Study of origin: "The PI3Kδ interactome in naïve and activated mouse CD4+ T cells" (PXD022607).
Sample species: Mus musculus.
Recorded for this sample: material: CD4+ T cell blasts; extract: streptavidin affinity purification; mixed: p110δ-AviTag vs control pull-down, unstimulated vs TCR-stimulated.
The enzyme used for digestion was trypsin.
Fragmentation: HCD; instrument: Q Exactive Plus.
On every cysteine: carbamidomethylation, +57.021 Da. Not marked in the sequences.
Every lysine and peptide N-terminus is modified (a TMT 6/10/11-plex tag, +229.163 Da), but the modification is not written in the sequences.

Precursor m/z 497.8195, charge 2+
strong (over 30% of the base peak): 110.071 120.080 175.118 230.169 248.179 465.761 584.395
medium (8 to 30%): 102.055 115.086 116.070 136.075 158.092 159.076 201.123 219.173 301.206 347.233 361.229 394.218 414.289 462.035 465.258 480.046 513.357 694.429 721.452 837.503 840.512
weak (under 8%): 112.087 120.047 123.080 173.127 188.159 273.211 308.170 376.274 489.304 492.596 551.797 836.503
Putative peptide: ALVAHVR
Confidence: strong
Modified residues: only the fixed ones
Formula: C42[13C]4H80N13[15N]O10
Intensity explained: 54%
Species: Mus musculus
What each peak is:
  110.071 Imm-H
  112.087 Imm-R-NH3
  158.092 y1-NH3
  175.118 y1
  230.169 whole tag
  273.211 a1
  301.206 b1
  308.170 internal-VAH
  361.229 b5²⁺
  394.218 y3-NH3
  414.289 b2
  465.258 y4-NH3
  489.304 p-NH3²⁺
  513.357 b3
  584.395 b4
  694.429 y6
  721.452 b5